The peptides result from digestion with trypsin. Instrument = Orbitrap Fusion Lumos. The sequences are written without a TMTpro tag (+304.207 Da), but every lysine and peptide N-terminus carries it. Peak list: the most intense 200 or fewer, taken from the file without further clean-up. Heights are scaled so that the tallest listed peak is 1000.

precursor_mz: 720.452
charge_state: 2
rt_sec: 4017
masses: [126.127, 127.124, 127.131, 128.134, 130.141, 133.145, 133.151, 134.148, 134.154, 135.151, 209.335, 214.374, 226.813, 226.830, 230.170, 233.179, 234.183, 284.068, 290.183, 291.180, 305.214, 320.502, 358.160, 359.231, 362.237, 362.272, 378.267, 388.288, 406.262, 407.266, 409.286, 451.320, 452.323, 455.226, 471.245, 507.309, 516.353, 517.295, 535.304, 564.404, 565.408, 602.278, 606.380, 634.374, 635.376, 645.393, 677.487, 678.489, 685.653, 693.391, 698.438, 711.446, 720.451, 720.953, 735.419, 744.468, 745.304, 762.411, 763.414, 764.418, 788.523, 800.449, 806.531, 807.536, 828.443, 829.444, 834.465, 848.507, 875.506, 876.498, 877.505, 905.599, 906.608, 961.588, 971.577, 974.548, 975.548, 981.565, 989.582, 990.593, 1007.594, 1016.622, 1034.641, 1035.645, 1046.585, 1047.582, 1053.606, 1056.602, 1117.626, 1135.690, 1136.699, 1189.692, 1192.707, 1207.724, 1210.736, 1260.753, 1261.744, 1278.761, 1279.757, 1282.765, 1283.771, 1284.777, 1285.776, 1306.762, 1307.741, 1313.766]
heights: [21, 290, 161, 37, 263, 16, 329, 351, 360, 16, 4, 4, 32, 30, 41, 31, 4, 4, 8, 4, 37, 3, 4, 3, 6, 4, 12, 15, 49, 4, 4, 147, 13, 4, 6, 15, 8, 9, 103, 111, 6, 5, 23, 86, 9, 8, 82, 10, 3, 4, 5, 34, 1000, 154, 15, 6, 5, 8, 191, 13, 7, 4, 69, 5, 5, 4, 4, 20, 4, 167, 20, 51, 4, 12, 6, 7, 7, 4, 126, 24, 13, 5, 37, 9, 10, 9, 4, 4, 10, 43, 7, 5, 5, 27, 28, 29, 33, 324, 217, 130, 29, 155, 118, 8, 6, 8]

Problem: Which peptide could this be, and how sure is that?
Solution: TEVELLK [99%]

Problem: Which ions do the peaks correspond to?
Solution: 126.127 = tag reporter, 127.124 = tag reporter, 127.131 = tag reporter, 128.134 = tag reporter, 130.141 = tag reporter, 133.145 = tag reporter, 133.151 = tag reporter, 134.148 = tag reporter, 134.154 = tag reporter, 135.151 = tag reporter, 305.214 = whole tag, 358.160 = int EVE, 378.267 = a1, 406.262 = b1, 407.266 = b1 13C, 451.320 = y1, 452.323 = y1 13C, 471.245 = int EVEL, 507.309 = a2, 517.295 = b2-H2O, 535.304 = b2, 564.404 = y2, 565.408 = y2 13C, 606.380 = a3, 634.374 = b3, 635.376 = b3 13C, 677.487 = y3, 678.489 = y3 13C, 711.446 = prec-H2O++, 720.451 = prec++, 720.953 = prec++ 13C, 735.419 = a4, 763.414 = b4, 764.418 = b4 13C, 788.523 = y4-H2O, 806.531 = y4, 807.536 = y4 13C, 848.507 = a5, 876.498 = b5, 877.505 = b5 13C, 905.599 = y5, 906.608 = y5 13C, 961.588 = a6, 971.577 = b6-H2O, 989.582 = b6, 990.593 = b6 13C, 1016.622 = y6-H2O, 1034.641 = y6, 1035.645 = y6 13C

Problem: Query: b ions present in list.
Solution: b1, b2, b3, b4, b5 and b6.

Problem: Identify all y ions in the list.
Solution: y1, y2, y3, y4, y5 and y6.

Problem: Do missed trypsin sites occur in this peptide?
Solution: Zero.